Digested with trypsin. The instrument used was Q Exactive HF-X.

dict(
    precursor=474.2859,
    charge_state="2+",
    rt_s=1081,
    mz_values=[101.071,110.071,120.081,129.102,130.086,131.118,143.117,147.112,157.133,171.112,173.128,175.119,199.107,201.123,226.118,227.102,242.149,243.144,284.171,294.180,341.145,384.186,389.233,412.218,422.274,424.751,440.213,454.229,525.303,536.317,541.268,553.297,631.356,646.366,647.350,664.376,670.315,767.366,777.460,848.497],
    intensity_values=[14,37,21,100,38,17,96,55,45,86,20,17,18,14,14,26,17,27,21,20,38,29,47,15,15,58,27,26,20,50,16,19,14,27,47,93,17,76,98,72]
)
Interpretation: VAIQNKFK, high, 99%
PTMs: none | Molecular formula: C44H74N12O11 | Precursor mass error: -2.9 ppm | Explained intensity: 63% | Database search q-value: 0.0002 | Precursor neutral mass: 946.557 Da | Stretches of unproven order: none
Annotation:
147.11: y(1)
294.18: y(2)
422.27: y(3)
536.32: y(4)
664.38: y(5)
777.46: y(6)
389.23: y(6)^2
848.50: y(7)
424.75: y(7)^2
171.11: b(2)
129.10: y(1)-18
130.09: y(1)-17
647.35: y(5)-17
143.12: a(2)
242.15: internal-IQ
243.14: internal-NK
101.07: imm Q
120.08: imm F
Likely co-fragmented peptide: LPENVTPEEQHK (3+, m/z 474.24): y(2) 284.17, b(4) 454.23, y(4) 541.27, b(5) 553.30, y(5) 670.32, y(6) 767.37